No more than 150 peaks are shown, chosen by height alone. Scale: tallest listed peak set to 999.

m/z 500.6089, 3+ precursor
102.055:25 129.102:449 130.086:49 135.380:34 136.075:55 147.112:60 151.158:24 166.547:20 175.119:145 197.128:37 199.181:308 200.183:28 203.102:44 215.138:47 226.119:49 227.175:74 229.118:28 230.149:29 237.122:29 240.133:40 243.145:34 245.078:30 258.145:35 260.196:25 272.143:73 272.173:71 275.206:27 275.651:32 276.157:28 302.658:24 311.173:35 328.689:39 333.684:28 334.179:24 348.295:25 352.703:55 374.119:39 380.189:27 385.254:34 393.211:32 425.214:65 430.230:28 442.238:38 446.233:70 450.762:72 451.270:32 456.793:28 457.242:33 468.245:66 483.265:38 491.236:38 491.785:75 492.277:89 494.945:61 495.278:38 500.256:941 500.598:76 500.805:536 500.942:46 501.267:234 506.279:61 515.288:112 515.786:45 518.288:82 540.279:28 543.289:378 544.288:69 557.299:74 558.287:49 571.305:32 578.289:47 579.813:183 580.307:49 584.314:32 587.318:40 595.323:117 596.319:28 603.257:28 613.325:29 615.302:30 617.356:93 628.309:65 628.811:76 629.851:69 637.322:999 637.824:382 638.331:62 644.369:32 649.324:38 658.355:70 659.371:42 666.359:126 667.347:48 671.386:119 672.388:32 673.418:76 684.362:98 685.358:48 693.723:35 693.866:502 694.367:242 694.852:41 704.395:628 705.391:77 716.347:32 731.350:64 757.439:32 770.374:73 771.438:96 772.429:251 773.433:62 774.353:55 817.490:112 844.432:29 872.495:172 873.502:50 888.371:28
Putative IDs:
  LLDEEKTKPAAER [0.99]
Calculated mass: 1498.7991 Da
Precursor error: +3.8 ppm
Matched intensity: 41%
Bonds covered: 10 of 12
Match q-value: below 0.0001
Protein: Asparagine--tRNA ligase (asnS, F0RC22)
Precursor neutral mass: 1498.805 Da
Peak identities: 102.055 = immonium E, 175.119 = y1+, 199.181 = a2+, 200.183 = a2+ 13C, 227.175 = b2+, 229.118 = LD internal, 230.149 = KT internal, 240.133 = PAA internal, 245.078 = DE internal, 258.145 = EK internal, 272.143 = y5++, 374.119 = DEE internal, 425.214 = y11+++, 446.233 = y4+, 450.762 = y8++, 506.279 = y9-H2O++, 515.288 = y9++, 515.786 = y9++ 13C, 543.289 = y5+, 544.288 = y5+ 13C, 571.305 = y10-NH3++, 579.813 = y10++, 628.309 = y11-H2O++, 628.811 = y11-NH3++, 637.322 = y11++, 637.824 = y11++ 13C, 638.331 = y11++ 13C2, 671.386 = y6+, 672.388 = y6+ 13C, 693.866 = y12++, 694.367 = y12++ 13C, 772.429 = y7+, 773.433 = y7+ 13C

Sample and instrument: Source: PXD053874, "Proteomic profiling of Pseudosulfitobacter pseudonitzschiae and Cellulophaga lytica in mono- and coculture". Organisms in this study: Cellulophaga lytica and Pseudosulfitobacter pseudonitzschiae. Cleaved with trypsin. Measured on Orbitrap Exploris 480 (HCD).